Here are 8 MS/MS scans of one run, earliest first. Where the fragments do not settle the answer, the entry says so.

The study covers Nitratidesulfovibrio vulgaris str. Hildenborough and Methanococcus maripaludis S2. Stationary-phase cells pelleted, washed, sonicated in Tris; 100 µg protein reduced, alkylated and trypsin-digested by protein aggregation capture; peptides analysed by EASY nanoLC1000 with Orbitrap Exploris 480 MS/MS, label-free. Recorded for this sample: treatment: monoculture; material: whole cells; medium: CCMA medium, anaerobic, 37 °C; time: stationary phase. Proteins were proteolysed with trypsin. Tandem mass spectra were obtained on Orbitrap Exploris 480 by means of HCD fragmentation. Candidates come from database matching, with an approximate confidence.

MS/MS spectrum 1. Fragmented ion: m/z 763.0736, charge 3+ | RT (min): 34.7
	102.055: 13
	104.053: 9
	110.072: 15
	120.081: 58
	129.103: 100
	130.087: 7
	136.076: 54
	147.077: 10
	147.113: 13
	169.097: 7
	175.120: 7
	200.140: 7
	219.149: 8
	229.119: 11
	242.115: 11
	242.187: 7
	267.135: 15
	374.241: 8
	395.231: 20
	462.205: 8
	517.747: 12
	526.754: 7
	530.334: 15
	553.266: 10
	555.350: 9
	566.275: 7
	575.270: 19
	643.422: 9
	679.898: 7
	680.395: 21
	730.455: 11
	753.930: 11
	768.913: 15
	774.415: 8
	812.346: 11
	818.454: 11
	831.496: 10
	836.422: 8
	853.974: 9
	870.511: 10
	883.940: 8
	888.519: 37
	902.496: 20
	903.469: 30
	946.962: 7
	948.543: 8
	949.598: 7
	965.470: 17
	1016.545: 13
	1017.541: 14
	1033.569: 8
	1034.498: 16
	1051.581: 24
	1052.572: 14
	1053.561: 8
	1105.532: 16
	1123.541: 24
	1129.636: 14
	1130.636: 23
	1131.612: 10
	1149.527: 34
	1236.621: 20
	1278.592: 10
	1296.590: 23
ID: NALATHDIESALYGTSLGVNIK
Probability: 99%
Ions assigned:
m/z 102.055: imm E
m/z 110.072: imm H
m/z 129.103: y1-H2O
m/z 130.087: y1-NH3
m/z 136.076: imm Y
m/z 147.113: y1
m/z 242.187: y2-H2O
m/z 374.241: y3
m/z 517.747: b10-H2O²⁺
m/z 526.754: b10²⁺
m/z 530.334: y5
m/z 553.266: b11-H2O²⁺
m/z 643.422: y6
m/z 730.455: y7
m/z 774.415: y15-NH3²⁺
m/z 831.496: y8
m/z 836.422: b8
m/z 870.511: y9-H2O
m/z 888.519: y9
m/z 965.470: b9
m/z 1033.569: y10-H2O
m/z 1034.498: b10-H2O
m/z 1051.581: y10
m/z 1105.532: b11-H2O
m/z 1123.541: b11
m/z 1236.621: b12

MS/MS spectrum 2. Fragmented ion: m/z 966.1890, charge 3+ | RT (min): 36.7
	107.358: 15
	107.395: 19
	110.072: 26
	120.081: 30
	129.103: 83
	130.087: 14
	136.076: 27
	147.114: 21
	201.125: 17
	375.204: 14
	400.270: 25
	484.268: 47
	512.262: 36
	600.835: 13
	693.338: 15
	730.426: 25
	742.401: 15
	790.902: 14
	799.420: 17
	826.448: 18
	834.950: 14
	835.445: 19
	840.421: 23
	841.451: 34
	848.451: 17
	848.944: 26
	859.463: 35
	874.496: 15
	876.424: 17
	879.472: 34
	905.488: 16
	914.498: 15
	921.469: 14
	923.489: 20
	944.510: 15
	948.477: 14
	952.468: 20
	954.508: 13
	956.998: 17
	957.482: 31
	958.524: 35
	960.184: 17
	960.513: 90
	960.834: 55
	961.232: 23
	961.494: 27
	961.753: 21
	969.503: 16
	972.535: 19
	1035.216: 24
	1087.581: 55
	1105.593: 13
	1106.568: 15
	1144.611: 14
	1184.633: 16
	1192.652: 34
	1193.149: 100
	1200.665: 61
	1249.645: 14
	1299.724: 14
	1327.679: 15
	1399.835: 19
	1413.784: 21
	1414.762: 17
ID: FLNHPDDLKAAFLN[+0.9840]VIEVESKDRPK
Probability: 50%
Runners-up: FLNHPDDLKAAFLNVIEVESKDRPK selected as M+1 - 35%
Ions assigned, assuming the first:
m/z 110.072: imm H
m/z 120.081: imm F
m/z 129.103: y1-H2O
m/z 130.087: y1-NH3
m/z 147.114: y1
m/z 375.204: b3
m/z 400.270: y3
m/z 484.268: a4
m/z 512.262: b4
m/z 600.835: y10²⁺
m/z 730.426: y6
m/z 790.902: b14-NH3²⁺
m/z 799.420: b14²⁺
m/z 840.421: b15-NH3²⁺
m/z 841.451: y7-H2O
m/z 848.944: b15²⁺
m/z 859.463: y7
m/z 905.488: b16²⁺
m/z 952.468: b8
m/z 958.524: y8
m/z 960.184: p-H2O³⁺
m/z 960.513: p-NH3³⁺
m/z 961.494: b17-NH3²⁺
m/z 1087.581: y9
m/z 1144.611: y20²⁺
m/z 1184.633: y21-NH3²⁺
m/z 1193.149: y21²⁺
m/z 1200.665: y10
m/z 1299.724: y11
m/z 1414.762: y12

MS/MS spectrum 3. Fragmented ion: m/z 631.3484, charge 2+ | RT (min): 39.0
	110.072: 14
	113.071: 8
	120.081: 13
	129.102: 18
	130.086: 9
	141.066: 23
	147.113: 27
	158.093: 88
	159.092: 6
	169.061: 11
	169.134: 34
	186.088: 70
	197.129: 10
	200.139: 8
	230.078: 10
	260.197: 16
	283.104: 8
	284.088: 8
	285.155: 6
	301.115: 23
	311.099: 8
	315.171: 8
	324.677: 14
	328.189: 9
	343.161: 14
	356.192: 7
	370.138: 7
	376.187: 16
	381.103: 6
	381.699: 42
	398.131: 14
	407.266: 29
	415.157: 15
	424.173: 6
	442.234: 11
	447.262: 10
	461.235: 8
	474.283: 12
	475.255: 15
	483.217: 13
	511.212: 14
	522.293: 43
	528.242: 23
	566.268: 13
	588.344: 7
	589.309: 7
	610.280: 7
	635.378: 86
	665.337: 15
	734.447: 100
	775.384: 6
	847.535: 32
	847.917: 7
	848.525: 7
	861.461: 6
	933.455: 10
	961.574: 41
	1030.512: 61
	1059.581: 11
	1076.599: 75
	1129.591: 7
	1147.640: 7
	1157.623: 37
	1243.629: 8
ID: NADNLVIDFIK
Probability: 99%
Ions assigned:
m/z 120.081: imm F
m/z 129.102: y1-H2O
m/z 130.086: y1-NH3
m/z 147.113: y1
m/z 158.093: a2
m/z 169.061: b2-NH3
m/z 186.088: b2
m/z 230.078: DN internal
m/z 260.197: y2
m/z 283.104: b3-H2O
m/z 284.088: b3-NH3
m/z 301.115: b3
m/z 328.189: VID internal
m/z 343.161: DNL internal
m/z 376.187: IDF internal
m/z 398.131: b4-NH3
m/z 407.266: y3
m/z 415.157: b4
m/z 442.234: DNLV internal
m/z 475.255: VIDF internal
m/z 511.212: b5-NH3
m/z 522.293: y4
m/z 528.242: b5
m/z 610.280: b6-NH3
m/z 635.378: y5
m/z 734.447: y6
m/z 847.535: y7
m/z 961.574: y8
m/z 1059.581: y9-NH3
m/z 1076.599: y9
m/z 1147.640: y10

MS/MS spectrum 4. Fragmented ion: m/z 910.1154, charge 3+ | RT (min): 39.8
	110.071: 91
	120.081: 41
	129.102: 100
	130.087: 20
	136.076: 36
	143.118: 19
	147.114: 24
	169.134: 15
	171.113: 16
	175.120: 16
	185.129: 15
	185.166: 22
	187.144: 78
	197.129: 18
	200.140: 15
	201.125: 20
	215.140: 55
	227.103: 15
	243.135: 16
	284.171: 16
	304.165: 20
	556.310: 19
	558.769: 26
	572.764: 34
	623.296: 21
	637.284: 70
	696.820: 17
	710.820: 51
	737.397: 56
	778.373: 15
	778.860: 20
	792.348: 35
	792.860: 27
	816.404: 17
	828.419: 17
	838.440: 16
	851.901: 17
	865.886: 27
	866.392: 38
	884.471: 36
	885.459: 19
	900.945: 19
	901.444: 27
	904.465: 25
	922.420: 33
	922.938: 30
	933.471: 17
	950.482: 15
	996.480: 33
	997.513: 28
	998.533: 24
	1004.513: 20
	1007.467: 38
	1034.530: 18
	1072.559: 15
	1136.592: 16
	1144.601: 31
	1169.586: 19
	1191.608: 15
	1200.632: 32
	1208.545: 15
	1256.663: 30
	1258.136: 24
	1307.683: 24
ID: FRDIAESMGHEFYFLFPNEIHK selected as M+1
Probability: 90%
Ions assigned:
m/z 110.071: imm H
m/z 120.081: imm F
m/z 129.102: y1-H2O
m/z 130.087: y1-NH3
m/z 136.076: imm Y
m/z 147.114: y1
m/z 284.171: y2
m/z 572.764: b10²⁺
m/z 637.284: b11²⁺
m/z 710.820: b12²⁺
m/z 737.397: y6
m/z 792.348: b13²⁺
m/z 865.886: b14²⁺
m/z 866.392: b14²⁺+i
m/z 884.471: y7
m/z 922.420: b15²⁺
m/z 1007.467: b9
m/z 1144.601: y9
m/z 1307.683: y10

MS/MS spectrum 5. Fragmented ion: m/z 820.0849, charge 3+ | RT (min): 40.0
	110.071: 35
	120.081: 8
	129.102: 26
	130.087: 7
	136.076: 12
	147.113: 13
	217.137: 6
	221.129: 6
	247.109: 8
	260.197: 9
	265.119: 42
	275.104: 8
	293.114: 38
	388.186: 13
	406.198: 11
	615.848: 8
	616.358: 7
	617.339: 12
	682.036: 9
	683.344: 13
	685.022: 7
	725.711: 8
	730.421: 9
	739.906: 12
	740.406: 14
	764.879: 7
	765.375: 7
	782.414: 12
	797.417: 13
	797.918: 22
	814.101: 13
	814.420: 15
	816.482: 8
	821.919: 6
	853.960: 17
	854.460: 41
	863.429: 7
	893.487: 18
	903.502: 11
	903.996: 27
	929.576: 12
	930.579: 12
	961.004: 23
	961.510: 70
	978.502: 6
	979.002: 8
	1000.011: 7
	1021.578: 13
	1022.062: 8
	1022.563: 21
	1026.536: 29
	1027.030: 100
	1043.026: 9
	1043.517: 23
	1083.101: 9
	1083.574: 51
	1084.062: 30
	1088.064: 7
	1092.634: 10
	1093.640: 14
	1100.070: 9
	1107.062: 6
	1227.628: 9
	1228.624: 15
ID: EYIMDVLDAEEKKYIQTVNR selected as M+1
Probability: 99%
Ions assigned:
m/z 136.076: imm Y
m/z 265.119: a2
m/z 275.104: b2-H2O
m/z 293.114: b2
m/z 388.186: b3-H2O
m/z 406.198: b3
m/z 617.339: y5
m/z 730.421: y6
m/z 739.906: y12²⁺
m/z 740.406: y12²⁺+i
m/z 797.417: y13²⁺
m/z 797.918: y13²⁺+i
m/z 853.960: y14²⁺
m/z 854.460: y14²⁺+i
m/z 893.487: y7
m/z 903.502: y15²⁺
m/z 903.996: y15²⁺+i
m/z 961.004: y16²⁺
m/z 961.510: y16²⁺+i
m/z 1021.578: y8
m/z 1026.536: y17²⁺
m/z 1027.030: y17²⁺+i

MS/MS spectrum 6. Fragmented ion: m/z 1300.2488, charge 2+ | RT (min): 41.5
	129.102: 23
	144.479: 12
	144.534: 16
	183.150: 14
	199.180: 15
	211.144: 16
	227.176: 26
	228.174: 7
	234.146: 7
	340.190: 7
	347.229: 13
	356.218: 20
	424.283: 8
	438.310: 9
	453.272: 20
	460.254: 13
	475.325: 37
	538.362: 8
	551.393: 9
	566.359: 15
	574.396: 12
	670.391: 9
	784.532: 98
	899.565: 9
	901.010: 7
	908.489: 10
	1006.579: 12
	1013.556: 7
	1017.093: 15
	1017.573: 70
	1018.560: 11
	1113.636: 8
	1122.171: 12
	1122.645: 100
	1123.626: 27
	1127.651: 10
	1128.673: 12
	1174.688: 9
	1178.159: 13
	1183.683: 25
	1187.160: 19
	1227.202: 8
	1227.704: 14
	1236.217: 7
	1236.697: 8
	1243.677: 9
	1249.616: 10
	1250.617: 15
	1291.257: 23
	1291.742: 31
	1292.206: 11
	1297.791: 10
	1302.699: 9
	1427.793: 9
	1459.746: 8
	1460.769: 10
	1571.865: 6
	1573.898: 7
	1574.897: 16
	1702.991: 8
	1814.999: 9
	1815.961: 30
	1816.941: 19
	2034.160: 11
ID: ILEPLPSFKFEGIVEDPLVKLSK selected as M+1
Probability: 99%
Ions assigned:
m/z 129.102: y1-H2O
m/z 199.180: a2
m/z 227.176: b2
m/z 234.146: y2
m/z 340.190: LEP internal
m/z 347.229: y3
m/z 356.218: b3
m/z 438.310: PLVK internal
m/z 453.272: b4
m/z 460.254: PSFK internal
m/z 475.325: y4
m/z 538.362: a5
m/z 551.393: PLVKL internal
m/z 566.359: b5
m/z 574.396: y5
m/z 670.391: PLPSFK internal
m/z 784.532: y7
m/z 899.565: y8
m/z 1113.636: y20-NH3²⁺
m/z 1127.651: y10
m/z 1178.159: y21-NH3²⁺
m/z 1297.791: y12
m/z 1573.898: y14
m/z 1574.897: y14+i

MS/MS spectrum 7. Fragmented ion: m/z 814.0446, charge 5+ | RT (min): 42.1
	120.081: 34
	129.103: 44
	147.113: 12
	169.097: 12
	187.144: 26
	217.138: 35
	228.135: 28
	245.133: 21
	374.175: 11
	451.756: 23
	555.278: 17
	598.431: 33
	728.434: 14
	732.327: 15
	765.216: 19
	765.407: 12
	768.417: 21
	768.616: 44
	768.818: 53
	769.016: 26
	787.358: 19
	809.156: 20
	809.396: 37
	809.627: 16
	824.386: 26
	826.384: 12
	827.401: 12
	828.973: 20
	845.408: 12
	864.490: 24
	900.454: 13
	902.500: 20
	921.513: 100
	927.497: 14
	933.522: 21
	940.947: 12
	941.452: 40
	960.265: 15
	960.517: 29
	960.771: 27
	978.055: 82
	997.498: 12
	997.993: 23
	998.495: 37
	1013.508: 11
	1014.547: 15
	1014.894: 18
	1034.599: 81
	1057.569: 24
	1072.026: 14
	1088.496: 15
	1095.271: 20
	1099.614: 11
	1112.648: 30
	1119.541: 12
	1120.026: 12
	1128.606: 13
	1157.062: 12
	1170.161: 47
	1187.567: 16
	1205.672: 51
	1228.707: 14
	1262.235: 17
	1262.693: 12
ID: LNPATGEVLEENPDFLKAGDAAIVKLMPTKPLVMESVK selected as M+1
Probability: 85%
Ions assigned:
m/z 120.081: imm F
m/z 129.103: y1-H2O
m/z 147.113: y1
m/z 228.135: b2
m/z 451.756: y8²⁺
m/z 768.417: y36⁵⁺
m/z 768.616: y36⁵⁺+i
m/z 768.818: y36⁵⁺+2i
m/z 769.016: y36⁵⁺+3i
m/z 902.500: y8
m/z 933.522: y26³⁺
m/z 998.495: b19²⁺
m/z 1014.547: y28³⁺
m/z 1057.569: y29³⁺
m/z 1095.271: y30³⁺
m/z 1099.614: y21²⁺
m/z 1228.707: y11

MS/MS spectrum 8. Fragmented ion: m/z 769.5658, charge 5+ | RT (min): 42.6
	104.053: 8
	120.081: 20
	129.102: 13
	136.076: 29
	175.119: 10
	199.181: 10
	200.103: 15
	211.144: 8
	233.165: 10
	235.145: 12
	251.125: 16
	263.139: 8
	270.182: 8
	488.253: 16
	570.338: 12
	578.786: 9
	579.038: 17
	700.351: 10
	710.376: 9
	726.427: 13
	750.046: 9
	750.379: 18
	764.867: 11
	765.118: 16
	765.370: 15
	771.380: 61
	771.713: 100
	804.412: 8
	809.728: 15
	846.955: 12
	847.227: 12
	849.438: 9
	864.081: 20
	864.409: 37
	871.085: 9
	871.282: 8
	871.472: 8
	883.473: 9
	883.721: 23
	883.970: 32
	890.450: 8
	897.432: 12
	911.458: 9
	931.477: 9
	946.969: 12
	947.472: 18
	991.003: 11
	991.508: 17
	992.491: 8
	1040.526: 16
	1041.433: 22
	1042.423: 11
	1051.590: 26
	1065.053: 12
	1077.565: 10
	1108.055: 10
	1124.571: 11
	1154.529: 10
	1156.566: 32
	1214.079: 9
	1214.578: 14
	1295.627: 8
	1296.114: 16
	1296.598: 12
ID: MFSDPFSTAGLVYDPSM[+15.9949]TTGFRYEVLDVMEHKR selected as M+1
Probability: 75%
Runners-up: MFSDPFSTAGLVYDP[+15.9949]SMTTGFRYEVLDVMEHKR selected as M+1 - 5%
Ions assigned, assuming the first:
m/z 104.053: imm M
m/z 120.081: imm F
m/z 136.076: imm Y
m/z 175.119: y1
m/z 251.125: a2
m/z 270.182: GLV internal
m/z 700.351: y5
m/z 771.380: y19³⁺
m/z 771.713: y19³⁺+i
m/z 809.728: y20³⁺
m/z 864.081: y21³⁺
m/z 864.409: y21³⁺+i
m/z 897.432: y7-NH3
m/z 931.477: y15-H2O²⁺
m/z 991.003: y16²⁺
m/z 991.508: y16²⁺+i
m/z 1041.433: b10
m/z 1108.055: y18²⁺
m/z 1124.571: y19-CH4SO²⁺
m/z 1154.529: b11
m/z 1156.566: y19²⁺
m/z 1214.079: y20²⁺
m/z 1214.578: y20²⁺+i
m/z 1295.627: y21²⁺